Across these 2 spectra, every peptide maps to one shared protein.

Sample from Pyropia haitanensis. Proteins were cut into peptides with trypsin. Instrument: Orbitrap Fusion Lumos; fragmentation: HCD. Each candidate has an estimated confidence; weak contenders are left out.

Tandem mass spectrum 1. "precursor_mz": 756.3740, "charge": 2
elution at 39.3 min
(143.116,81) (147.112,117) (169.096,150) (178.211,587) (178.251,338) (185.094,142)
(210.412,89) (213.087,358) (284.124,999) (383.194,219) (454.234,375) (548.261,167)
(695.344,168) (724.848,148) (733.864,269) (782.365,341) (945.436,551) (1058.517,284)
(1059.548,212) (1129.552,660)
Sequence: DPAVAIYSFQSDAK
Estimated probability: 0.99
Peak assignments: 147.112 (y1 +K), 548.261 (y5), 695.344 (y6 +F), 782.365 (y7 +S), 945.436 (y8 +Y), 1058.517 (y9 +I), 1129.552 (y10 +A), 213.087 (b2 +DP), 284.124 (b3 +A), 383.194 (b4 +V), 454.234 (b5 +A), 185.094 (a2), 169.096 (internal PA)

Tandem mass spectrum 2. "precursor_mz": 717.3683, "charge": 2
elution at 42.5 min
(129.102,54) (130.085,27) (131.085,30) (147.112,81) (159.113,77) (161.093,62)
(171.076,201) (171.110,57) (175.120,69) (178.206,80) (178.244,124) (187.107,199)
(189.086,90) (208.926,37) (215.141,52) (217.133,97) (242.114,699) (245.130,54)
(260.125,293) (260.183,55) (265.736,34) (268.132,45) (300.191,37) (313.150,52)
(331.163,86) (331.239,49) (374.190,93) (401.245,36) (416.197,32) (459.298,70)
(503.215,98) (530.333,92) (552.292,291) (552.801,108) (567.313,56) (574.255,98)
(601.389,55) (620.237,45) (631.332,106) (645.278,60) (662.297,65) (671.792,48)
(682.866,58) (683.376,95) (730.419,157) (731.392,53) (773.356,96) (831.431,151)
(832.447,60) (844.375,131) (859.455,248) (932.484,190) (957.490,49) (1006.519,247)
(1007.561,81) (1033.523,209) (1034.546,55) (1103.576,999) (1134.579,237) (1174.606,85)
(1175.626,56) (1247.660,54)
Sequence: STAAPFEEAAQALK
Estimated probability: 0.99
Peak assignments: 147.112 (y1 +K), 331.239 (y3 +AL), 459.298 (y4 +Q), 530.333 (y5 +A), 730.419 (y7 +EA), 859.455 (y8 +E), 1006.519 (y9 +F), 1103.576 (y10 +P), 552.292 (y10^2+), 1174.606 (y11 +A), 189.086 (b2 +ST), 260.125 (b3 +A), 331.163 (b4 +A), 129.102 (y1-H2O), 130.085 (y1-NH3), 171.076 (b2-H2O), 242.114 (b3-H2O), 313.150 (b4-H2O), 161.093 (a2), 217.133 (internal PF-CO), 245.130 (internal PF), 503.215 (internal PFEE), 574.255 (internal PFEEA)

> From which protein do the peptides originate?
Uncharacterized protein (I4F81_004157, A0ACC3BU52, Pyropia yezoensis).

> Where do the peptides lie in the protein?
STAAPFEEAAQALK (61-74), DPAVAIYSFQSDAK (315-328).

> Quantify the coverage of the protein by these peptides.
The coverage comes to 28 of 501 residues, or 6%.